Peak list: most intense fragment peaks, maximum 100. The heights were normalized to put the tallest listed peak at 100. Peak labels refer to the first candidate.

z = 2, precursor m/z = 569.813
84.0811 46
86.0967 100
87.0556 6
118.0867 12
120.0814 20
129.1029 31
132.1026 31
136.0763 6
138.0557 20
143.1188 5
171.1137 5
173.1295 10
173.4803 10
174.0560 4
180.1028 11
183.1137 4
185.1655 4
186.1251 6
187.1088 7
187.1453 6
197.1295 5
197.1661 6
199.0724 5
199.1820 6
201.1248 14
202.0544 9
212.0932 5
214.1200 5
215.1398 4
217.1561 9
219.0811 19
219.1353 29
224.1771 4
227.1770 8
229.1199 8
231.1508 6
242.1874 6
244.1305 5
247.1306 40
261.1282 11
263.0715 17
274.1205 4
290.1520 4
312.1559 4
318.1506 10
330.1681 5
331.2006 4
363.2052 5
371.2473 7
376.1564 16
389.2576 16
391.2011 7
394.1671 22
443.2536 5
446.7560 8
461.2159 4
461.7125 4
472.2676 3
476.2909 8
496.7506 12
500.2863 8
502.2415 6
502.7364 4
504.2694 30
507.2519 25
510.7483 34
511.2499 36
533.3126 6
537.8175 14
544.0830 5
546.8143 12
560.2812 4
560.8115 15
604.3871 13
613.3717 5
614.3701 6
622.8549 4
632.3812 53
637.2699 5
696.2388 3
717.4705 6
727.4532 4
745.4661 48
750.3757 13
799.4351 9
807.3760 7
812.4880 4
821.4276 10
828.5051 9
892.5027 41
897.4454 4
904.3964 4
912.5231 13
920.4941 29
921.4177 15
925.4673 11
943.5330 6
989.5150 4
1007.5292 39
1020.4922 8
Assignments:
84.0811: imm K-17
86.0967: imm L/I
120.0814: imm F
132.1026: y1
224.1771: b2-18
229.1199: y2-18
242.1874: b2
244.1305: SGV internal
247.1306: y2
261.1282: LM[Oxidation] internal
263.0715: M[Oxidation]D internal
330.1681: y3-64
371.2473: b3-18
376.1564: y3-18
389.2576: b3
391.2011: FSGV internal
394.1671: y3
443.2536: y4-64
446.7560: b8^2
476.2909: b4
504.2694: b9^2
507.2519: y4
533.3126: b5
537.8175: precursor-64^2
560.8115: precursor-18^2
604.3871: a6
614.3701: b6-18
632.3812: b6
717.4705: a7
727.4532: b7-18
745.4661: b7
750.3757: y7
828.5051: b8-64
892.5027: b8
897.4454: y8
943.5330: b9-64
989.5150: b9-18
1007.5292: b9
ID: KLFSGVLM[Oxidation]DL (confident)
Modified residues: oxidation on M8
Formula: C52H87N11O15S
Calculated mass: 1137.6104 Da
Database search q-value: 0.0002
Protein's organism: Homo sapiens
Order taken from the database: K1-L2

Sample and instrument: The sample comes from Homo sapiens. The sample: run type: fraction series; strain: SK-N-MC expressing HLA-A*02:01; material: cells; health: Ewing sarcoma; treatment: interferon gamma; dose: 100 IU/mL; time: 24 h; extract: HLA class I peptides (bb7.2 immunoprecipitation); fraction: 2. Enzyme: none (no digestion step). The instrument in this experiment was Orbitrap Fusion; ions were fragmented by HCD.